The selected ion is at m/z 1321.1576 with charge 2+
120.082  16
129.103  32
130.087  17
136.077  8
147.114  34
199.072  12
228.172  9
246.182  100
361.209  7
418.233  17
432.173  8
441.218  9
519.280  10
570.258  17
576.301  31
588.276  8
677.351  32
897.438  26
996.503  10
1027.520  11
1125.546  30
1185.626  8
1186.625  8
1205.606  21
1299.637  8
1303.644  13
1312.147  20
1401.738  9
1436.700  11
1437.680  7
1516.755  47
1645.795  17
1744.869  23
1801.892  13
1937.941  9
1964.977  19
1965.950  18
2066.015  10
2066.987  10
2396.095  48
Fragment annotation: 246.182 y2+, 2396.095 b23+, 1516.755 b14+, 147.114 y1+, 677.351 y7+, 129.103 y1-H2O+, 576.301 y6+, 1125.546 y11+, 897.438 y9+, 1744.869 b16+, 1205.606 b11+, 1312.147 parent-H2O++, 1964.977 b18+, 570.258 b5-H2O+, 418.233 y4+, 1645.795 b15+, 130.087 y1-NH3+, 120.082 immonium F, 1801.892 b17+, 1027.520 y20++, 1436.700 y14+, 2066.015 b19+, 996.503 y10+, 519.280 y5+, 228.172 y2-H2O+, 1401.738 b13+, 441.218 b4-H2O+, 588.276 b5+, 136.077 immonium Y, 361.209 y3+
Shortlist:
1. (-17.03)-QIFSEFSGGIRPVDEVGYTGTGDVK: 0.90
Molecular formula: C118H177N29O40; Calculated mass: 2640.2708 Da; Precursor mass error: +11.3 ppm; Share of listed intensity explained: 87%; Bonds covered: 14 of 24; Measured neutral mass: 2640.301 Da; Order taken from the database: Q1-E5, F6-R11, P12-V13

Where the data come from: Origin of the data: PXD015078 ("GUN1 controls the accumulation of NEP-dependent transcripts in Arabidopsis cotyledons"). Species sampled: Arabidopsis thaliana. Conditions of this sample: strain: Col-0; genotype: wild type; material: seedlings (cotyledons); treatment: lincomycin; time: 6 days after sowing; extract: soluble protein fraction. Digested with trypsin. Instrument | Q Exactive.